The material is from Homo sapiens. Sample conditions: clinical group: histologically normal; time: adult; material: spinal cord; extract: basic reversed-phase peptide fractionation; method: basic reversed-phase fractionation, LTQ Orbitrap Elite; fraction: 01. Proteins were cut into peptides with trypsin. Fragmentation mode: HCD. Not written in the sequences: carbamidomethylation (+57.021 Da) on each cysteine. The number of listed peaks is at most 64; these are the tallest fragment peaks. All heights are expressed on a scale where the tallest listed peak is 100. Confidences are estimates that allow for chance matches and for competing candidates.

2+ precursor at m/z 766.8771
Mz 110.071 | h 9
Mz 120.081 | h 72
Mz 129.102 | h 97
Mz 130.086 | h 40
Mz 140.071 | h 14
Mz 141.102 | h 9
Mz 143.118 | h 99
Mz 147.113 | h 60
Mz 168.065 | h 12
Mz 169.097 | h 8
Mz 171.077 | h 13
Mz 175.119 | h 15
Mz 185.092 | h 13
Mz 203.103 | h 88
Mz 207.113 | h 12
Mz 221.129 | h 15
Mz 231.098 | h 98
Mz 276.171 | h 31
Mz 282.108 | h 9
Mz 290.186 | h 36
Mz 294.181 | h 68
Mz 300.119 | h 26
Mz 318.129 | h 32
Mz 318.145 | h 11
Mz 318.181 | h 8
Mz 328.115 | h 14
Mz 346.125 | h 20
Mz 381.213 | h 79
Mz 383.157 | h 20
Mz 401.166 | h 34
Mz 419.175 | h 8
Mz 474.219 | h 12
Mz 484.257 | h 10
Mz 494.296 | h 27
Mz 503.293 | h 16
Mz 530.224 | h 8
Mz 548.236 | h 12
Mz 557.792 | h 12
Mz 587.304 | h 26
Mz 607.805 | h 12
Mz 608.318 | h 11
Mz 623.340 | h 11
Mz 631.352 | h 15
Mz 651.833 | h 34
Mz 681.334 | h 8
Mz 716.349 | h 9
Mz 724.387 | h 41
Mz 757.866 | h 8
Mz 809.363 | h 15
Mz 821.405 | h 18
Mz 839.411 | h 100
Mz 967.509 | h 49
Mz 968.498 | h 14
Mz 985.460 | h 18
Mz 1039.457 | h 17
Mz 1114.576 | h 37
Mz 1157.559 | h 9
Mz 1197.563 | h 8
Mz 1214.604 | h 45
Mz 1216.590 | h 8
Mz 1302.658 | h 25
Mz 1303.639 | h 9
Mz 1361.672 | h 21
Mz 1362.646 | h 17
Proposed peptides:
#1 TESTFKN[Deamidated]TEISFK - confident, 99%
Modified residues: deamidation on N7
Calculated monoisotopic mass: 1531.7406 Da
Mass error: -0.6 ppm
Protein match: Myelin P2 protein (PMP2, P02689)
Protein's organism: Homo sapiens
Neutral mass: 1531.740 Da
Order not shown by the fragments: none
Peak assignments:
839.411,y7
231.098,b2
129.102,y1-H2O
203.103,a2
381.213,y3
120.081,imm. F
294.181,y2
147.113,y1
967.509,y8
724.387,y6
130.086,y1-NH3
1114.576,y9
401.166,b4-H2O
651.833,y11 2+
318.129,b3
276.171,y2-H2O
494.296,y4
300.119,b3-H2O
1302.658,y11
346.125,internal-N[Deamidated]TE
821.405,y7-H2O
1039.457,b9
809.363,b7
328.115,internal-N[Deamidated]TE-H2O
557.792,y9 2+
548.236,b5-H2O
474.219,internal-KN[Deamidated]TE
623.340,y5
608.318,y10 2+
484.257,y8 2+
716.349,y12 2+
757.866,p-H2O 2+
419.175,b4